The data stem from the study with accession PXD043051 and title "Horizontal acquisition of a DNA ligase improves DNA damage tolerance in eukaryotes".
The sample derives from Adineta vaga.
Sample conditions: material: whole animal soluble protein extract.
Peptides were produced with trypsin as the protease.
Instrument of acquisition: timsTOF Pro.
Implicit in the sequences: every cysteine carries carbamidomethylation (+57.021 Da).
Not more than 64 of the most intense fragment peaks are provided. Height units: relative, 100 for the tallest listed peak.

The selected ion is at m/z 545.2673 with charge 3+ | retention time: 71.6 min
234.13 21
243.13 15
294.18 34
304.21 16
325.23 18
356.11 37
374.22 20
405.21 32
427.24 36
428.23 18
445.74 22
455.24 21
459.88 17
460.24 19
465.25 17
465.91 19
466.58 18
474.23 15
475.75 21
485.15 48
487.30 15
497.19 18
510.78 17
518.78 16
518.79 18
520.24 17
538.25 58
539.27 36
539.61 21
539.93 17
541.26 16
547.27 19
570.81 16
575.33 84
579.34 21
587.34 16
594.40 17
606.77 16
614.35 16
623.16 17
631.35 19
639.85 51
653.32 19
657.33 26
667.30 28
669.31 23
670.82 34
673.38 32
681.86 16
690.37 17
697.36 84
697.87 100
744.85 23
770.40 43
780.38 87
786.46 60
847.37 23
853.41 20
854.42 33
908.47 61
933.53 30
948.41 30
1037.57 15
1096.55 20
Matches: {"[-17.0265]-QEDELKKLEDEFK": "secure"}
PTMs: cyclisation to pyroglutamate on the N-terminus; Neutral mass: 1632.780 Da; Residues whose order the peaks leave open: Q1-E2, D10-E11, F12-K13
Matched peaks:
234.13 21 unknown
243.13 15 int EL
294.18 34 y(2)
304.21 16 unknown
325.23 18 unknown
356.11 37 b(3)
374.22 20 unknown
405.21 32 y(3)-18
427.24 36 unknown
428.23 18 unknown
445.74 22 y(7)-18(2+)
455.24 21 unknown
459.88 17 unknown
460.24 19 unknown
465.25 17 y(11)(3+)
465.91 19 unknown
466.58 18 unknown
474.23 15 unknown
475.75 21 b(8)-17(2+)
485.15 48 b(4)
487.30 15 unknown
497.19 18 unknown
510.78 17 unknown
518.78 16 unknown
518.79 18 y(8)(2+)
520.24 17 y(4)-18
538.25 58 y(4)
539.27 36 p-18(3+)
539.61 21 unknown
539.93 17 unknown
541.26 16 unknown
547.27 19 unknown
570.81 16 unknown
575.33 84 y(9)(2+)
579.34 21 unknown
587.34 16 unknown
594.40 17 unknown
606.77 16 unknown
614.35 16 unknown
623.16 17 unknown
631.35 19 y(10)-17(2+)
639.85 51 y(10)(2+)
653.32 19 unknown
657.33 26 unknown
667.30 28 y(5)
669.31 23 unknown
670.82 34 b(11)(2+)
673.38 32 unknown
681.86 16 unknown
690.37 17 unknown
697.36 84 y(11)(2+)
697.87 100 y(11)(2+) M+1
744.85 23 unknown
770.40 43 unknown
780.38 87 y(6)
786.46 60 unknown
847.37 23 unknown
853.41 20 unknown
854.42 33 b(7)
908.47 61 y(7)
933.53 30 unknown
948.41 30 unknown
1037.57 15 unknown
1096.55 20 b(9)